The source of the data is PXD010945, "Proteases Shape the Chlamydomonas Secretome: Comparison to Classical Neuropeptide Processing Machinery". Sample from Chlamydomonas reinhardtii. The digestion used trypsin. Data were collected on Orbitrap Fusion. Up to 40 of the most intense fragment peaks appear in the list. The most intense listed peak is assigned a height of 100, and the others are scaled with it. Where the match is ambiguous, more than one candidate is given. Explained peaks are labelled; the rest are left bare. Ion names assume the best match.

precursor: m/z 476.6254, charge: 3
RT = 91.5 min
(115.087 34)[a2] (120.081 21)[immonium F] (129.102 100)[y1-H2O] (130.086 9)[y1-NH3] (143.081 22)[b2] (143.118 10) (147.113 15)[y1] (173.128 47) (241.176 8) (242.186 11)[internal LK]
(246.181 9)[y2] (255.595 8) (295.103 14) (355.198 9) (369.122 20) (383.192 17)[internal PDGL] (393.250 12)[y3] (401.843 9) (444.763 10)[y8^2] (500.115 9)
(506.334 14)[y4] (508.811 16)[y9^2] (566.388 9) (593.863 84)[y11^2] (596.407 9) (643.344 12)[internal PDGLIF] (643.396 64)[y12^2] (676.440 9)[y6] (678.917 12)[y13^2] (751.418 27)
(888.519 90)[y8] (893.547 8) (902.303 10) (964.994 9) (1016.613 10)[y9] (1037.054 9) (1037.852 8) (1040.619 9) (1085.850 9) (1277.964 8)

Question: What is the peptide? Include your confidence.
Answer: AAVGLKPDGLIFVK
Assignment confidence: secure, 99%

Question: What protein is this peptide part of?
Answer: Alpha N-terminal protein methyltransferase 1 (CHLRE_06g274400v5, A0A2K3DNL8), residues 185 to 198.

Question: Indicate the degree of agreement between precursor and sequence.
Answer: Calculation gives m/z 476.6255, hence an error of -0.3 ppm.

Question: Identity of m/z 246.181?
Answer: The annotation at m/z 246.181 is y2, which stands for the last 2 residues (VK), charge 1+.